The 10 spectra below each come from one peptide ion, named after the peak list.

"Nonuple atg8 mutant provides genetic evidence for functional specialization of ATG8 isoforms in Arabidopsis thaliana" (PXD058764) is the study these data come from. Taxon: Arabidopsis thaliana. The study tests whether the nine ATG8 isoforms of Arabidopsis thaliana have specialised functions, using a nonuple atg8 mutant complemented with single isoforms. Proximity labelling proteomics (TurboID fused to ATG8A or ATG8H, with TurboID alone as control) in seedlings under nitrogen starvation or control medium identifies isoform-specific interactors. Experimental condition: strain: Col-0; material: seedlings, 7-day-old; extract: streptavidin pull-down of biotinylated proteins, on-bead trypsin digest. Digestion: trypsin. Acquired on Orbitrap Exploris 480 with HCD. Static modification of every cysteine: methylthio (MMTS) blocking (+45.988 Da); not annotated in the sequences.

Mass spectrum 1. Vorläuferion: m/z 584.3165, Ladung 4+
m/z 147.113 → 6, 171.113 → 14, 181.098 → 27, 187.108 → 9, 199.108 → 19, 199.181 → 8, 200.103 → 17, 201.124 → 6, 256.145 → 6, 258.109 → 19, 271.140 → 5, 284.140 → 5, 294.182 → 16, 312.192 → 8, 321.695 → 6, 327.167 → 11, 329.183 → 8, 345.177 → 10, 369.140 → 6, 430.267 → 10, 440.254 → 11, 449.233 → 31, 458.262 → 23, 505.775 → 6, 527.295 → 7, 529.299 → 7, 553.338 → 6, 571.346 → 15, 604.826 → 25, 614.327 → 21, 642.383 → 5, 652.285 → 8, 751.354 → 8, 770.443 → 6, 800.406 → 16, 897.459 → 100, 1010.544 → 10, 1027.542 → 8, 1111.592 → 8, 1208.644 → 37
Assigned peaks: 147.11: y1, 171.11: b2, 181.10: internal-PT-H2O, 199.11: internal-PT, 200.10: internal-AQ, 201.12: internal-SL, 256.15: internal-PW-CO, 258.11: internal-AAD, 271.14: internal-AQA, 284.14: internal-PW, 294.18: internal-PTL-H2O, 312.19: internal-PTL, 327.17: b4-H2O, 345.18: b4, 430.27: a5, 440.25: b5-H2O, 449.23: y8 2+, 458.26: b5, 505.78: y9 2+, 527.30: y5, 553.34: b6-H2O, 571.35: b6, 604.83: y11 2+, 614.33: y6, 642.38: b7, 652.29: internal-PWSGSH, 770.44: b8, 800.41: y7, 897.46: y8, 1010.54: y9, 1027.54: b11, 1111.59: y10, 1208.64: y11
Suggested sequence: IGSSLIAQAADVPTLPWSGSHVK
Estimated confidence: 99%
Theoretical neutral mass: 2333.2379 Da; Share of listed intensity explained: 91%

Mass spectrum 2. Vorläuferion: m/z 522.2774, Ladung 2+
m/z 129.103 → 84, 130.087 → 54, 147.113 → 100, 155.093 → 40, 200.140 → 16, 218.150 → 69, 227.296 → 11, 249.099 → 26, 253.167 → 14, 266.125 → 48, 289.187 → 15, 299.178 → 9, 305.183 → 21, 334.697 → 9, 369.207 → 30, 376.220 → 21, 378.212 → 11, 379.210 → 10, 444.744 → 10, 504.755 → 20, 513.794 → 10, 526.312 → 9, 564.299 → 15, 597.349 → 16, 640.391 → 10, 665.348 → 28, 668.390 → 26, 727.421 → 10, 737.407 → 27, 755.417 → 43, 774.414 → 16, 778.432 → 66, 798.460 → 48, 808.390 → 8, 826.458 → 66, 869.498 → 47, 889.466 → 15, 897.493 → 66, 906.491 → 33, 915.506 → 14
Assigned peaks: 129.10: y1-H2O, 130.09: y1-NH3, 147.11: y1, 200.14: y2-H2O, 218.15: y2, 249.10: b2-NH3, 266.13: b2, 305.18: y3, 376.22: y4, 379.21: b3, 444.74: y9-H2O 2+, 564.30: y6, 665.35: y7, 778.43: y8, 808.39: b8-H2O, 889.47: y9-NH3, 906.49: y9
Suggested sequence: HQLTSTASAK
Estimated confidence: 99%
Theoretical neutral mass: 1042.5407 Da; Share of listed intensity explained: 52%

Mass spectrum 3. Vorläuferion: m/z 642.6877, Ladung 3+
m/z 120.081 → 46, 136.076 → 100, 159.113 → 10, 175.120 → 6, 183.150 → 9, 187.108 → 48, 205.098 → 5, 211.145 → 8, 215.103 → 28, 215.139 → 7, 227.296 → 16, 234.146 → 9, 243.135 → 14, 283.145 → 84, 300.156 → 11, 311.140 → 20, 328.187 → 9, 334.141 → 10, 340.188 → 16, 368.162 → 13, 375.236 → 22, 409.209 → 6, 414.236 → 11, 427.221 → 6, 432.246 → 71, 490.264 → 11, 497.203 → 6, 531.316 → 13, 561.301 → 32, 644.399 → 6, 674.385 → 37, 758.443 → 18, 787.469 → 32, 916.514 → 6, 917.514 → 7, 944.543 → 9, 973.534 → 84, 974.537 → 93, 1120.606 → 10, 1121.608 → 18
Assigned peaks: 187.11: a2, 215.10: b2, 234.15: y2, 328.19: b3, 340.19: internal-IEP, 414.24: y4-H2O, 427.22: internal-PLES, 432.25: y4, 531.32: y5, 644.40: y6, 758.44: y7, 944.54: y9
Suggested sequence: DVIEPLESVSVNLVPTSK
Estimated confidence: 90%
Theoretical neutral mass: 1925.0357 Da; Share of listed intensity explained: 25%

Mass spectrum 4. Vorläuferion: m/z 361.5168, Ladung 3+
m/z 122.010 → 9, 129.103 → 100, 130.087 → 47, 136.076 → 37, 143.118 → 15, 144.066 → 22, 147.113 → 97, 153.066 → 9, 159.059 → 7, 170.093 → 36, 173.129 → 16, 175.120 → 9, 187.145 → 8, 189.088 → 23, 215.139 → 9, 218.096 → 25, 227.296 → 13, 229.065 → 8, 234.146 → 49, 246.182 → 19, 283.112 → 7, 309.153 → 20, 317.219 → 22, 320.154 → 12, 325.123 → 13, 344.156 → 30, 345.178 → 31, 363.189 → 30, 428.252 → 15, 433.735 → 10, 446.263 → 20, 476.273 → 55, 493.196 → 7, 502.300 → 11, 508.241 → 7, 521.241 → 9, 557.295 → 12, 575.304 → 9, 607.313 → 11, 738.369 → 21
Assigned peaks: 129.10: y1-H2O, 130.09: y1-NH3, 136.08: imm Y, 147.11: y1, 189.09: a2, 246.18: y2, 317.22: y3, 345.18: b3, 428.25: y4-H2O, 433.74: y7 2+, 446.26: y4, 493.20: internal-YEEA, 508.24: b4, 557.30: y5-H2O, 575.30: y5, 738.37: y6
Suggested sequence: DTKYEEAVK
Estimated confidence: 99%
Theoretical neutral mass: 1081.5292 Da; Share of listed intensity explained: 53%

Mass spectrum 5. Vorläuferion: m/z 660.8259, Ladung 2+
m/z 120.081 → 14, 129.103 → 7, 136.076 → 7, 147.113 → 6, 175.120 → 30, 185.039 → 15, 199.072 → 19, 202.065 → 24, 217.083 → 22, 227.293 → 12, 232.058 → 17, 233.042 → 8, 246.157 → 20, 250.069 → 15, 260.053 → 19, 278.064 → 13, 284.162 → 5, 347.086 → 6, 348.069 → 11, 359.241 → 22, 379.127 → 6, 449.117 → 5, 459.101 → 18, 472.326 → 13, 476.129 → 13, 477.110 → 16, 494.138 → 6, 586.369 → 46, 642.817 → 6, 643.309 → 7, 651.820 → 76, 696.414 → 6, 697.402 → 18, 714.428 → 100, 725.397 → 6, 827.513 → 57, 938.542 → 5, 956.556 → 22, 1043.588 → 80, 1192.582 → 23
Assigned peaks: 175.12: y1, 199.07: internal-SE-H2O, 217.08: internal-SE, 246.16: y2, 250.07: a2, 260.05: b2-H2O, 278.06: b2, 347.09: b3-H2O, 348.07: b3-NH3, 359.24: y3, 472.33: y4, 476.13: b4-H2O, 477.11: b4-NH3, 494.14: b4, 586.37: y5, 651.82: parent-H2O 2+, 697.40: y6-NH3, 714.43: y6, 827.51: y7, 938.54: y8-H2O, 956.56: y8, 1043.59: y9, 1192.58: y10
Suggested sequence: QCSEIQNLLAR
Estimated confidence: 99%
Theoretical neutral mass: 1319.6326 Da; Share of listed intensity explained: 79%

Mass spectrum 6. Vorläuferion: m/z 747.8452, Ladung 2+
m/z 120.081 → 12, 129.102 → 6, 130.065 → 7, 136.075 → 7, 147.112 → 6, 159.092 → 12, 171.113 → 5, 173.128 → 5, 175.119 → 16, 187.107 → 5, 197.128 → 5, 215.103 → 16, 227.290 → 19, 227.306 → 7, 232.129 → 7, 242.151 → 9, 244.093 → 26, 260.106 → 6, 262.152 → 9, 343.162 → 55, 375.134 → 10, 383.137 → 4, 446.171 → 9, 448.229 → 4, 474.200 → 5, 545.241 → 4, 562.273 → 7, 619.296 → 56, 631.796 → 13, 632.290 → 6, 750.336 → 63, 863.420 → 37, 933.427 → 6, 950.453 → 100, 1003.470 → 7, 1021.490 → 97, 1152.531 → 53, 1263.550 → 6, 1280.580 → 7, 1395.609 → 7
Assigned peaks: 159.09: imm W, 175.12: y1, 187.11: a2, 215.10: b2, 244.09: internal-DQ, 260.11: internal-QM, 262.15: y2, 343.16: b3, 375.13: internal-DQM, 446.17: internal-DQMA, 448.23: y3, 474.20: b4, 545.24: b5, 562.27: y4, 619.30: y5, 631.80: y11-H2O 2+, 632.29: y11-NH3 2+, 750.34: y6, 863.42: y7, 950.45: y8, 1003.47: y9-H2O, 1021.49: y9, 1152.53: y10, 1280.58: y11, 1395.61: y12
Suggested sequence: VDQMASLMGNWSR
Estimated confidence: 99%
Theoretical neutral mass: 1493.6755 Da; Share of listed intensity explained: 85%

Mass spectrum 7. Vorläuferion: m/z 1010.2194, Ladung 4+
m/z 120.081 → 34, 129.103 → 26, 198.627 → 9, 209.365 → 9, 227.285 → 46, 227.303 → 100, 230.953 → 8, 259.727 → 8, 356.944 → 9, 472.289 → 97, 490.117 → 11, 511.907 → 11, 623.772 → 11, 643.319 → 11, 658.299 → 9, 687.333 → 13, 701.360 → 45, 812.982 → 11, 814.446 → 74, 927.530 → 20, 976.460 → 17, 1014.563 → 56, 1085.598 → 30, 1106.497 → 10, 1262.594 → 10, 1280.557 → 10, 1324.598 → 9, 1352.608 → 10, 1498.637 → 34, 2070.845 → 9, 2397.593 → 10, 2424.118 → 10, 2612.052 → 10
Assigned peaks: 120.08: imm F, 472.29: y4, 643.32: internal-PGLNFN, 687.33: b7, 701.36: y6, 814.45: y7, 927.53: y8, 1014.56: y9, 1085.60: y10, 1106.50: b12, 1280.56: b14, 1498.64: b16
Suggested sequence: SSKPESASGSSTSSAM(+15.99)PGLNFNAFDFSNMASILNDPSIR
Estimated confidence: 85%
Theoretical neutral mass: 4036.8419 Da; Share of listed intensity explained: 55%

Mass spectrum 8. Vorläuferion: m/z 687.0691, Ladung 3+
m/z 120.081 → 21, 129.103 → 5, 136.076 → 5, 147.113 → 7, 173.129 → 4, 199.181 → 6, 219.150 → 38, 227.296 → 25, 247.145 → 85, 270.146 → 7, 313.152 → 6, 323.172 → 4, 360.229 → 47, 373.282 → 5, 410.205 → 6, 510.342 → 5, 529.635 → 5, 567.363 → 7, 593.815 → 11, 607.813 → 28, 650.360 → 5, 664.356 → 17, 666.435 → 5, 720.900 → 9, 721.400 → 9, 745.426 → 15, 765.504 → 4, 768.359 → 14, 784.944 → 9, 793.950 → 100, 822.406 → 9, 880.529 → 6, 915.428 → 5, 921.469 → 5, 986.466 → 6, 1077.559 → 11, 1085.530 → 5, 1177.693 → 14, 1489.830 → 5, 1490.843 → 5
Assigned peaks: 120.08: imm F, 129.10: y1-H2O, 147.11: y1, 219.15: a2, 247.15: b2, 313.15: internal-PGAS, 323.17: internal-PPGA, 360.23: b3, 373.28: y3, 410.21: internal-PPGAS, 510.34: y4, 567.36: y5, 666.44: y6, 745.43: y15 2+, 765.50: y7, 784.94: y16-H2O 2+, 793.95: y16 2+, 880.53: y8, 1177.69: y11, 1489.83: y15, 1490.84: y15 isotope
Suggested sequence: VFLLPPGASPSLDVVGHLIK
Estimated confidence: 99%
Theoretical neutral mass: 2058.1877 Da; Share of listed intensity explained: 68%

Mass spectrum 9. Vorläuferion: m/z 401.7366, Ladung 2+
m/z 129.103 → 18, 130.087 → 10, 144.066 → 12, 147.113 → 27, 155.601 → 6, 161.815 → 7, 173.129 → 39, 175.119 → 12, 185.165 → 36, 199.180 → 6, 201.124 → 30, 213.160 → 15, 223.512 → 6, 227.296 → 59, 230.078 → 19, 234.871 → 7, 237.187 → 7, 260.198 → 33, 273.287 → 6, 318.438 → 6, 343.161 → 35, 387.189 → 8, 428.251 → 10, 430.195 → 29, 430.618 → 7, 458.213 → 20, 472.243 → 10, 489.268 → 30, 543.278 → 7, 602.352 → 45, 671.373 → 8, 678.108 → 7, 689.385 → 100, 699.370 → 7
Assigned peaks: 129.10: y1-H2O, 130.09: y1-NH3, 147.11: y1, 173.13: a2, 201.12: b2, 230.08: internal-ND, 260.20: y2, 343.16: internal-IND, 428.25: b4, 430.20: internal-SIND, 472.24: y4-NH3, 489.27: y4, 543.28: b5, 602.35: y5, 671.37: y6-H2O, 689.39: y6
Suggested sequence: LSINDIK
Estimated confidence: 98%
Theoretical neutral mass: 801.4596 Da; Share of listed intensity explained: 66%

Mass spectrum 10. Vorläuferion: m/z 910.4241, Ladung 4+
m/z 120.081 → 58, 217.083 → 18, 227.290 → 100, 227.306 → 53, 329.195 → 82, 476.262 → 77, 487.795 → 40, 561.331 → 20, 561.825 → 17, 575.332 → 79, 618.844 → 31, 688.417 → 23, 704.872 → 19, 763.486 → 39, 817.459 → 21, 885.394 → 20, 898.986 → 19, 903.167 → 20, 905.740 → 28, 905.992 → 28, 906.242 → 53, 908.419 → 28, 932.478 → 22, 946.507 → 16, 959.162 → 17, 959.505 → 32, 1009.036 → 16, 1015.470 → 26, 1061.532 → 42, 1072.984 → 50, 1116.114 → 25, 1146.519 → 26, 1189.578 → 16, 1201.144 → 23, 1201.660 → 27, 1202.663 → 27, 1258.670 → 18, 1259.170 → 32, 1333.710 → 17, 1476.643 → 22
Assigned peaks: 120.08: imm F, 217.08: b2, 329.20: y3, 476.26: y4, 575.33: y5, 688.42: y6, 817.46: y7, 885.39: b16 2+, 908.42: b8, 946.51: y8, 1015.47: b18 2+, 1061.53: y9, 1072.98: b19 2+, 1146.52: b20 2+
Suggested sequence: SESEVYGRPPHAEDQSFLDFSAQDEEIVFPGR
Estimated confidence: 90%
Theoretical neutral mass: 3637.6597 Da; Share of listed intensity explained: 43%